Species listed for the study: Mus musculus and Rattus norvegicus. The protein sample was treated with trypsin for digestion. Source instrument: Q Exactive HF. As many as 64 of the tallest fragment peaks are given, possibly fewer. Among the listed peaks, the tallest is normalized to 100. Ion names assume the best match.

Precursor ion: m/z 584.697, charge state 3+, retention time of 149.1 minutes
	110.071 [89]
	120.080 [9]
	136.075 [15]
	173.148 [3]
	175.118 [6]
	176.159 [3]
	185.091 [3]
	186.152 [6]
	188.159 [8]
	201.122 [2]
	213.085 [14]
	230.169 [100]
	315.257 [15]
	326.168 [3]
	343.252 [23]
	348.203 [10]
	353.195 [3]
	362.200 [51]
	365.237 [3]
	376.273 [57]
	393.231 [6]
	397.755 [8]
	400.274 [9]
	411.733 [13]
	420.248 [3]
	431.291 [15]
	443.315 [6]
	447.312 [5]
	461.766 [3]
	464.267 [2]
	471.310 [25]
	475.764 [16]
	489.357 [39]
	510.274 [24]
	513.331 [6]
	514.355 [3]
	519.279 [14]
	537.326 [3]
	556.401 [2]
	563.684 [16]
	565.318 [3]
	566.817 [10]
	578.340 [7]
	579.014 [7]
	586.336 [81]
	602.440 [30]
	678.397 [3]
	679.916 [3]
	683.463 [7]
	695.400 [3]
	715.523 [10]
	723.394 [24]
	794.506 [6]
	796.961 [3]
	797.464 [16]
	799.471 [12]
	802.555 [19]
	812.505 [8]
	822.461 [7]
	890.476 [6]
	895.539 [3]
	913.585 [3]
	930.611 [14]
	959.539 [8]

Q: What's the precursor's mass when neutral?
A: 1751.069 Da; that is (m/z − 1.00728) times 3.

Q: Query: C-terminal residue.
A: Lysine, symbol K.

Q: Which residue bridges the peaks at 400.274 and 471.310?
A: The two peaks differ by 71.036; this matches alanine (A), residue mass 71.037.

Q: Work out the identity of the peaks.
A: 230.169 [tag ion], 110.071 [H immonium], 586.336 [b4], 376.273 [y1], 362.200 [b5^2], 489.357 [y2], 602.440 [y3], 471.310 [b3], 510.274 [b8-H2O^2], 723.394 [b5], 343.252 [b1], 802.555 [y5], 475.764 [b7^2], 315.257 [a1], 519.279 [b8^2], 930.611 [y6], 411.733 [b6^2], 715.523 [y4], 566.817 [b9-H2O^2], 400.274 [b2], 822.461 [b6], 579.014 [precursor-NH3^3], 443.315 [a3], 353.195 [b5-H2O^2], 695.400 [a5], 913.585 [y6-NH3], 201.122 [internal-SL]

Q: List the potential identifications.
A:
- [+229.1629]-IGADHVQSLLLK[+229.1629] - 99%
Probably co-isolated: [+229.1629]-LQLVEM[+15.9949]PLAHK[+229.1629] (3+), giving 513.331 [y2], 683.463 [b4], 794.506 [y5], 812.505 [b5], 959.539 [b6]